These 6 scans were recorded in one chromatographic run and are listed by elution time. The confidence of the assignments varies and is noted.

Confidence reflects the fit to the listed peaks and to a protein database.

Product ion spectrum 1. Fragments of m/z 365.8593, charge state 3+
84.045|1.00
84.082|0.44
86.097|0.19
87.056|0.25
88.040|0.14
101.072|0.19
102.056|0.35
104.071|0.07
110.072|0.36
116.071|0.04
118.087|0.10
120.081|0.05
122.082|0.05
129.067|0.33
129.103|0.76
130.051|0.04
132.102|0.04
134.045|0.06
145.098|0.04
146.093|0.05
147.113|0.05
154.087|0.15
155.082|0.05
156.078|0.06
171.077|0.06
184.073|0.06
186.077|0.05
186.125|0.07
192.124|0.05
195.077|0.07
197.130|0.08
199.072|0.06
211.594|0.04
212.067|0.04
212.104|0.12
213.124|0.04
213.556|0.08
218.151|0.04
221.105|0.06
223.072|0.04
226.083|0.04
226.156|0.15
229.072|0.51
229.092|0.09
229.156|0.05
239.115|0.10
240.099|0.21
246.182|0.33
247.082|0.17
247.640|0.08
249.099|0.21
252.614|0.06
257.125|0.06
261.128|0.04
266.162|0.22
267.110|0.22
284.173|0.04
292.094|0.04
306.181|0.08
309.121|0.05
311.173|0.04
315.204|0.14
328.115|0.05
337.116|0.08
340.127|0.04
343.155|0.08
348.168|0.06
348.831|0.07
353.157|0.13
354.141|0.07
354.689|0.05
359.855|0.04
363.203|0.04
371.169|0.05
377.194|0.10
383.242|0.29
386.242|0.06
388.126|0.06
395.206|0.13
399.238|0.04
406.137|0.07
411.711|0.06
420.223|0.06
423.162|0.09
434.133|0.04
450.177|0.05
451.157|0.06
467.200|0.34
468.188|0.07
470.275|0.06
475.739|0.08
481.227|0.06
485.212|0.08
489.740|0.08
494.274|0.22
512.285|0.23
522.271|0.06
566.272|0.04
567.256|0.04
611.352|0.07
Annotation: 84.05 -> imm(E-H2O); 84.08 -> imm(K-NH3); 110.07 -> imm(H); 102.06 -> imm(E); 467.20 -> b4-H2O; 246.18 -> y2; 383.24 -> y3; 87.06 -> imm(N); 512.29 -> y4; 494.27 -> y4-H2O; 240.10 -> b2-NH3; 101.07 -> a1; 353.16 -> b3-H2O; 395.21 -> int(EHK); 377.19 -> int(EHK-H2O); 118.09 -> y1; 239.12 -> b2-H2O; 247.64 -> y4-H2O(2+); 485.21 -> b4; 306.18 -> y5(2+); 489.74 -> b8(2+); 475.74 -> y8-NH3(2+); 468.19 -> b4-NH3; 354.14 -> b3-NH3; 611.35 -> y5; 411.71 -> y7-NH3(2+); 481.23 -> b8-NH3(2+); 420.22 -> y7(2+); 257.13 -> b2; 192.12 -> y3(2+); 229.16 -> y2-NH3; 354.69 -> y6-NH3(2+); 371.17 -> b3; 567.26 -> b5-NH3; 566.27 -> b5-H2O; 359.86 -> prec-H2O(3+); 363.20 -> y6(2+)
Leading candidate: QQNNVEHKV
ID confidence: 99%
Modified residues: none | Formula: C45H74N16O16 | Precursor neutral mass: 1094.556 Da

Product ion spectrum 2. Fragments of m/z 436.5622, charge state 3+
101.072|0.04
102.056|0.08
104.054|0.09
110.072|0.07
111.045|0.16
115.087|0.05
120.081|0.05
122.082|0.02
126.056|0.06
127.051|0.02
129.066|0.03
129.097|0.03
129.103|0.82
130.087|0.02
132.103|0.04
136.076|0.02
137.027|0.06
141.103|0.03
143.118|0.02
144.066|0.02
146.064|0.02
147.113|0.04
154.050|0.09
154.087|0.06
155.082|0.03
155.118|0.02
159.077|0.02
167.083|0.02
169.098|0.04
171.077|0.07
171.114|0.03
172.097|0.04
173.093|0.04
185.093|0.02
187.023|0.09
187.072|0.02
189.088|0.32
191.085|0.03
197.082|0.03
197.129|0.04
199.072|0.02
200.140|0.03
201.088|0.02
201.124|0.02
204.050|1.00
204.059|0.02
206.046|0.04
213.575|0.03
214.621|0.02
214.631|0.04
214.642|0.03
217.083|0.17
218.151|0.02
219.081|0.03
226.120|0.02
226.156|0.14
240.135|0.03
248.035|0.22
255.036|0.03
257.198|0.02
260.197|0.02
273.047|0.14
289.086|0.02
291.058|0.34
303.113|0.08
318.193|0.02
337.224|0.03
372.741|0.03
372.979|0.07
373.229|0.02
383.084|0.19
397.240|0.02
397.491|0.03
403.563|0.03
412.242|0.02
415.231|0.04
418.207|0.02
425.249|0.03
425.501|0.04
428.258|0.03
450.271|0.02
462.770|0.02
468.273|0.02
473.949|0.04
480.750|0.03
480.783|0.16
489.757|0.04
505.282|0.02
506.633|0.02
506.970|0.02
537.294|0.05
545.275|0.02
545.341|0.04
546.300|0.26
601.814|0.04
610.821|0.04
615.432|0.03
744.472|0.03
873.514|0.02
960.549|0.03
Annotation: 189.09 -> a2; 546.30 -> y9(2+); 217.08 -> b2; 480.78 -> y8(2+); 104.05 -> imm(M); 102.06 -> imm(E); 537.29 -> y9-H2O(2+); 601.81 -> y10-H2O(2+); 610.82 -> y10(2+); 132.10 -> y1; 744.47 -> y6; 615.43 -> y5; 428.26 -> y7-H2O(2+); 372.74 -> y6(2+); 960.55 -> y8; 873.51 -> y7; 199.07 -> b2-H2O; 260.20 -> y2
Leading candidate: SEMSEEKRAKL
ID confidence: 99%
Modified residues: none | Formula: C53H94N16O20S | Precursor neutral mass: 1306.665 Da

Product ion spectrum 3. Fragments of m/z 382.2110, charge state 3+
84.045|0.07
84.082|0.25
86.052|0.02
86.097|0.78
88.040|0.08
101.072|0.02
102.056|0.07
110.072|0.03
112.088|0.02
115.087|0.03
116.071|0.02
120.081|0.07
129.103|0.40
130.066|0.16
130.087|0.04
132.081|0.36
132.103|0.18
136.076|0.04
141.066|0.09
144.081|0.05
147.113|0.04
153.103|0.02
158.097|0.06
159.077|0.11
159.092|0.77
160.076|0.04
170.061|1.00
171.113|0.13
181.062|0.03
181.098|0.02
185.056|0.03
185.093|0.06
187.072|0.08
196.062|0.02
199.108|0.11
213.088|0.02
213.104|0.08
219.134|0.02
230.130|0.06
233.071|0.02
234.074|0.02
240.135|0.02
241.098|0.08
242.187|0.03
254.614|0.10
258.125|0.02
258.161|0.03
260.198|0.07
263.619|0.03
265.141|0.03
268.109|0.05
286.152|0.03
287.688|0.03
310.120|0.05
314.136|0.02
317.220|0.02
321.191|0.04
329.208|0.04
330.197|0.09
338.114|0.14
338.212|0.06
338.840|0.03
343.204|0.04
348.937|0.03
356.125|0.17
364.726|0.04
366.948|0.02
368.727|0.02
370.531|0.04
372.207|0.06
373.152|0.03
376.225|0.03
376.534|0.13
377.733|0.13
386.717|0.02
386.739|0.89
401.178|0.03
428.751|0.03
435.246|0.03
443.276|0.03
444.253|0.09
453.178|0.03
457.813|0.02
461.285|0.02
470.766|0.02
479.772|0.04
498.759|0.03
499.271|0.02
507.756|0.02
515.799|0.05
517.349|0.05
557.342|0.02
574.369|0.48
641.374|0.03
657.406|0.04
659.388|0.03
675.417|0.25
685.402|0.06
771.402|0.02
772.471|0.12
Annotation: 386.74 -> y7(2+); 86.10 -> imm(L/I); 159.09 -> imm(W); 574.37 -> y5; 675.42 -> y6; 84.08 -> imm(K-NH3); 132.10 -> y1; 171.11 -> int(PT-CO); 376.53 -> prec-NH3(3+); 377.73 -> y7-H2O(2+); 772.47 -> y7; 159.08 -> int(TG); 199.11 -> int(PT); 141.07 -> int(TG-H2O); 444.25 -> y8(2+); 187.07 -> int(AD); 88.04 -> imm(D); 260.20 -> y2; 338.21 -> y6(2+); 230.13 -> a2; 185.09 -> int(DP-CO); 517.35 -> y4; 479.77 -> y9(2+); 329.21 -> y6-H2O(2+); 657.41 -> y6-H2O; 287.69 -> y5(2+); 443.28 -> int(GTRK); 373.15 -> b3; 641.37 -> int(PTGTRK); 435.25 -> y8-H2O(2+); 242.19 -> y2-H2O; 258.16 -> y7(3+); 557.34 -> y5-NH3; 112.09 -> imm(R-NH3); 213.09 -> int(DP); 258.13 -> b2; 470.77 -> y9-H2O(2+); 181.10 -> int(PT-H2O); 314.14 -> int(DPT)
Leading candidate: WADPTGTRKL
ID confidence: 99%
Modified residues: none | Formula: C51H81N15O15 | Precursor neutral mass: 1143.611 Da

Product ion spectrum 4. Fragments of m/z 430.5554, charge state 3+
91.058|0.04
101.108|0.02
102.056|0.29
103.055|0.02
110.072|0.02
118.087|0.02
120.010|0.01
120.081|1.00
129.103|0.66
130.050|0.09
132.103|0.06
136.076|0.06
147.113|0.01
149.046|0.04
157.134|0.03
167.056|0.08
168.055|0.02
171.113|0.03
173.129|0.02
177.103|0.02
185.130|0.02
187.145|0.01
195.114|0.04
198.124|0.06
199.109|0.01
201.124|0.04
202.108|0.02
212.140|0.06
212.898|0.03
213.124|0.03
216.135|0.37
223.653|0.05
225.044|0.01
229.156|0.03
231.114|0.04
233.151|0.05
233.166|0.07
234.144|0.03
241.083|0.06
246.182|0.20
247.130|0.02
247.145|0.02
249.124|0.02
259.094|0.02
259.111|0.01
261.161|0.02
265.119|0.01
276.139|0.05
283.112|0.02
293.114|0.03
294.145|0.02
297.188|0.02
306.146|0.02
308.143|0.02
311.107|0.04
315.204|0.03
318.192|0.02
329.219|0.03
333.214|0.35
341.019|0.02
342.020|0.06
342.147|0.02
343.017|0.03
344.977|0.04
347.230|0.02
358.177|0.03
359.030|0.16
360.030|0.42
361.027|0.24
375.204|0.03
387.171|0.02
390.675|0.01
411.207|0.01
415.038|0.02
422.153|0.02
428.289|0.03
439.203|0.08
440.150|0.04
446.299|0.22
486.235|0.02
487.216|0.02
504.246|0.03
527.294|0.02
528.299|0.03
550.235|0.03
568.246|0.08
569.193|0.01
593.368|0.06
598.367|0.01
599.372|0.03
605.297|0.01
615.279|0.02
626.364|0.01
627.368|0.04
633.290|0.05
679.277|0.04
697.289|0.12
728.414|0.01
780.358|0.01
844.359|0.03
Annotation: 120.08 -> imm(F); 333.21 -> y3; 102.06 -> imm(E); 446.30 -> y4; 246.18 -> y2; 697.29 -> b5; 568.25 -> b4; 439.20 -> b3; 593.37 -> y5; 136.08 -> imm(Y); 212.14 -> b2-CH4SO; 633.29 -> b5-CH4SO; 276.14 -> b2; 223.65 -> y4(2+); 440.15 -> int(M(ox)YE); 679.28 -> b5-H2O; 504.25 -> b4-CH4SO; 329.22 -> int(LSK); 375.20 -> b3-CH4SO; 550.24 -> b4-H2O; 315.20 -> y3-H2O; 229.16 -> y2-NH3; 428.29 -> y4-H2O; 844.36 -> b6; 118.09 -> y1; 297.19 -> y5(2+); 101.11 -> a1; 780.36 -> b6-CH4SO; 411.21 -> a3; 569.19 -> int(M(ox)YEE); 259.11 -> b2-NH3
Leading candidate: KM(ox)YEEFLSKV
ID confidence: 99%
Modified residues: oxidation on M2 | Formula: C59H92N12O18S | Precursor neutral mass: 1288.644 Da

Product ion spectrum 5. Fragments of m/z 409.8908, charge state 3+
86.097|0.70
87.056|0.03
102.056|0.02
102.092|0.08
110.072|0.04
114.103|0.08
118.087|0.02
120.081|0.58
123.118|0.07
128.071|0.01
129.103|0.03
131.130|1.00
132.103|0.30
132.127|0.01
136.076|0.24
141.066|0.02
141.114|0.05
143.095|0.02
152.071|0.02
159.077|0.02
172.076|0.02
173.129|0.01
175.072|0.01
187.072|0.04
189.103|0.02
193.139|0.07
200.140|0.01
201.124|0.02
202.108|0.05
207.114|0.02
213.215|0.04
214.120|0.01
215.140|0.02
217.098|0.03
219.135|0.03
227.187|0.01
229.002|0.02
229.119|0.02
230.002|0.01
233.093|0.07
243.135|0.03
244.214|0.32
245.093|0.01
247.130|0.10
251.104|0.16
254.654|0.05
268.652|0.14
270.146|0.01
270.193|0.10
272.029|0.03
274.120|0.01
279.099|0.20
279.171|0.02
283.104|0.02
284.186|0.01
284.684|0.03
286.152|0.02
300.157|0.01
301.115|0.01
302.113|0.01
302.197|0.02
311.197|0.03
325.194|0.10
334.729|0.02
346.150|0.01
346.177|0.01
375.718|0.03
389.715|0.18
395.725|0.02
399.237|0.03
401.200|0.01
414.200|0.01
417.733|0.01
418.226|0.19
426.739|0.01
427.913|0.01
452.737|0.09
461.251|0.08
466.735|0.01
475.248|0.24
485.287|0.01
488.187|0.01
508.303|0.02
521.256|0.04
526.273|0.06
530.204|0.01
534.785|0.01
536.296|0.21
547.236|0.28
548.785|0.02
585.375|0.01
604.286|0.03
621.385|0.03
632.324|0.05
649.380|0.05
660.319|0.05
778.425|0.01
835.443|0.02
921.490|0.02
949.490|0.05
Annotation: 86.10 -> imm(L/I); 120.08 -> imm(F); 132.10 -> y1; 475.25 -> b8(2+); 536.30 -> b4; 418.23 -> b7(2+); 389.72 -> b6(2+); 268.65 -> b4(2+); 325.19 -> b5(2+); 649.38 -> b5; 949.49 -> b8; 187.07 -> int(EG); 110.07 -> imm(H); 399.24 -> b3; 621.39 -> a5; 87.06 -> imm(N); 243.14 -> int(EL); 283.10 -> int(EGN-H2O); 159.08 -> int(EG-CO); 548.79 -> b9(2+); 279.17 -> y2; 835.44 -> b7; 215.14 -> int(EL-CO); 508.30 -> a4; 102.06 -> imm(E); 286.15 -> b2; 921.49 -> a8; 300.16 -> int(LEG); 466.74 -> b8-NH3(2+); 301.12 -> int(EGN); 778.43 -> b6; 414.20 -> int(LEGN)
Leading candidate: RELHLEGNFL
ID confidence: 99%
Modified residues: none | Formula: C55H86N16O16 | Precursor neutral mass: 1226.651 Da

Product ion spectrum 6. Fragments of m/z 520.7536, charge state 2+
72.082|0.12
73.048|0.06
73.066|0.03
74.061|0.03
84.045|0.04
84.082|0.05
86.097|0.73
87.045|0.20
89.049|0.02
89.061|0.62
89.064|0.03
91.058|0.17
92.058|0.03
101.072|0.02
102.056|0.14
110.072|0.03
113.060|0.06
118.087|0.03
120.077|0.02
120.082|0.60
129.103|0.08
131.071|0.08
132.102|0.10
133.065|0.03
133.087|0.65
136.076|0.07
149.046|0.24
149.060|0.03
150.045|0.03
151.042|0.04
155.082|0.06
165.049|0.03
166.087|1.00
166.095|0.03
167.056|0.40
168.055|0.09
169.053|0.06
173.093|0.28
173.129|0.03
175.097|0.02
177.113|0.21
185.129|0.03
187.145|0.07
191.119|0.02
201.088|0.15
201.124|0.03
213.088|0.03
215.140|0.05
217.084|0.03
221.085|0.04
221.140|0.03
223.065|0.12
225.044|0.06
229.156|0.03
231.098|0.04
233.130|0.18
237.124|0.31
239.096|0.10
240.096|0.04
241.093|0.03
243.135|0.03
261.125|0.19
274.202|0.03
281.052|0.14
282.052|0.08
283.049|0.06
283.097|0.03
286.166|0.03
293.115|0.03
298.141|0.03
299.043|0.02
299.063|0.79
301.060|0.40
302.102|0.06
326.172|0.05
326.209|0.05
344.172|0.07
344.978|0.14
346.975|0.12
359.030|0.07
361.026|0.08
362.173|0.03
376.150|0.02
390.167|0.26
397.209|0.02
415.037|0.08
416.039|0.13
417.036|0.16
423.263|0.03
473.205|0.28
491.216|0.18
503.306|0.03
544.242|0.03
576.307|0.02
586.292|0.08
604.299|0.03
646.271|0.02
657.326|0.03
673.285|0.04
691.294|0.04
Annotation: 166.09 -> y1; 86.10 -> imm(L/I); 120.08 -> imm(F); 237.12 -> y2; 173.09 -> a2; 390.17 -> int(EPY); 491.22 -> int(PYET); 201.09 -> b2; 102.06 -> imm(E); 136.08 -> imm(Y); 691.29 -> b6; 673.29 -> b6-H2O; 84.05 -> imm(E-H2O); 604.30 -> int(PYETI); 298.14 -> b3; 74.06 -> imm(T)
Leading candidate: AEPYETIAF
ID confidence: 45%
Runners-up: something else (55%)
Precursor neutral mass: 1039.493 Da

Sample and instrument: The sample under study is from Homo sapiens. Conditions of this sample: strain: HAP1; material: cultured cells; extract: HLA class I immunopeptides (W6/32 immunoprecipitation). Digestion: none; peptides measured without protease treatment. Instrument: Q Exactive HF; fragmentation: HCD.